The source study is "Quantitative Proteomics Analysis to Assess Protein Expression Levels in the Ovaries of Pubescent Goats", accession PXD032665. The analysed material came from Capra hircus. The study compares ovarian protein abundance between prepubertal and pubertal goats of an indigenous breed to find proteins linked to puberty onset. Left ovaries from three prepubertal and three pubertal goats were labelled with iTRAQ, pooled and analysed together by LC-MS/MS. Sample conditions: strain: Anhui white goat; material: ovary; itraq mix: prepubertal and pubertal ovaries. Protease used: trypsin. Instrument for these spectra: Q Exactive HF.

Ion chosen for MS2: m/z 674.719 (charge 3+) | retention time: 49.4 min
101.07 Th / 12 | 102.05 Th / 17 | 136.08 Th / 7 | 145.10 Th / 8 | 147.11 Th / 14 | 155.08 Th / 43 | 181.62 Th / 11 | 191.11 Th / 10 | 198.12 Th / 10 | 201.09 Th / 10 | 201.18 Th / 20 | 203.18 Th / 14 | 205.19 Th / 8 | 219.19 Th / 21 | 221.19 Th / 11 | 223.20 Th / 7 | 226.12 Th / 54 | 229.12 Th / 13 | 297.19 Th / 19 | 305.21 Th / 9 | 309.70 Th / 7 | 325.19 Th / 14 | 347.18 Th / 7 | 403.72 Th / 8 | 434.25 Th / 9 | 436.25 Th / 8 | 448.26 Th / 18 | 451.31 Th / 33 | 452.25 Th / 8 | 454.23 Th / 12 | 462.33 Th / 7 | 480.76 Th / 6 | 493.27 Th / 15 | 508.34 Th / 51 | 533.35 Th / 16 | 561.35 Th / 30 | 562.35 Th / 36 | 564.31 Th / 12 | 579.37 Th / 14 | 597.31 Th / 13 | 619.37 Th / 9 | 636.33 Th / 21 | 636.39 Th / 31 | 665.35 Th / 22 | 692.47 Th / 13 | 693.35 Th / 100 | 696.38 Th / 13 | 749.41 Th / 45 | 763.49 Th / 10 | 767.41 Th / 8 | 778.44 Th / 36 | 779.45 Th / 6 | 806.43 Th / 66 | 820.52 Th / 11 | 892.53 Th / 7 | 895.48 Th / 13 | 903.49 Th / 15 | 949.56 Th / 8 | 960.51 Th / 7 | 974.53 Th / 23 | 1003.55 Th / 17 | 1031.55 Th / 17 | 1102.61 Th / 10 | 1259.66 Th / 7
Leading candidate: (+304.21)-M(+57.02)AELPGAVEALQK(+304.21)
Probability correct: 0.70
Lower-ranked matches: other - 0.30
Neutral mass: 2021.135 Da
Interpreted peaks:
451.31	y_1
579.37	y_2
763.49	y_4
892.53	y_5
493.27	b_1
564.31	b_2
693.35	b_3
806.43	b_4
903.49	b_5
960.51	b_6
1031.55	b_7
1259.66	b_9
562.35	y_2-NH3
665.35	a_3
778.44	a_4
1003.55	a_7
226.12	int PGA
325.19	int PGAV
454.23	int PGAVE
101.07	imm. Q
102.05	imm. E